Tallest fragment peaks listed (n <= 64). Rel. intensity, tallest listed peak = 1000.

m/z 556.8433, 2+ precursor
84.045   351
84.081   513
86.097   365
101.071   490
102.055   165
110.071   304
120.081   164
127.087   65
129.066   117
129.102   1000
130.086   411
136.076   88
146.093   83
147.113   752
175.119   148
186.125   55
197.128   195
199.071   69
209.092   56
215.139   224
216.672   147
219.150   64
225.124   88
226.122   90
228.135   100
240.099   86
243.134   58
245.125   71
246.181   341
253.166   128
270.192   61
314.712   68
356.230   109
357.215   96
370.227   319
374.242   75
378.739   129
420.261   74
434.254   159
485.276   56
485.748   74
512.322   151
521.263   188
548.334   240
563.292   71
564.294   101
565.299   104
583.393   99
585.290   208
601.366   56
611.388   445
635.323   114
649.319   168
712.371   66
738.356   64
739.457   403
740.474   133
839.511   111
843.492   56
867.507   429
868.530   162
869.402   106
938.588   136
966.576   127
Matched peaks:
y1	147.113
y2	246.181
y3	374.242
y5	601.366
y7	843.492
b2	270.192
b4	512.322
b5	611.388
b6²⁺	370.227
b7	867.507
b7²⁺	434.254
b8	966.576
y1-H2O	129.102
y1-NH3	130.086
y3-H2O	356.230
y3-NH3	357.215
y4-NH3	485.276
b2-NH3	253.166
a5	583.393
a7	839.511
p-NH3²⁺	548.334
imm. E-H2O	84.045
imm. K-NH3	84.081
imm. L/I	86.097
imm. Q	101.071
imm. E	102.055
Ranking: {"IREIVQQVK": "secure"}
Monoisotopic mass: 1111.6713 Da | Precursor error: +0.6 ppm | Explained intensity: 60% | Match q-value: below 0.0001 | Source protein: Insulin-like growth factor 2 mRNA-binding protein 2 (Igf2bp2, Q5SF07) | Residues: 568-576 | Neutral mass: 1111.672 Da | Order not shown by the fragments: I1-R2, E3-I4

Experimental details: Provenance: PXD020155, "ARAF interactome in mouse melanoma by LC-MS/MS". Sample origin: Mus musculus. Conditions of this sample: strain: NRAS-mutated mouse melanoma cells; material: cultured melanoma cells; medium: HAM F-12 with 10% fetal bovine serum; extract: anti-ARAF immunoprecipitation, on-bead tryptic digest. Peptides were produced with trypsin as the protease. These are HCD spectra acquired on Q Exactive HF-X.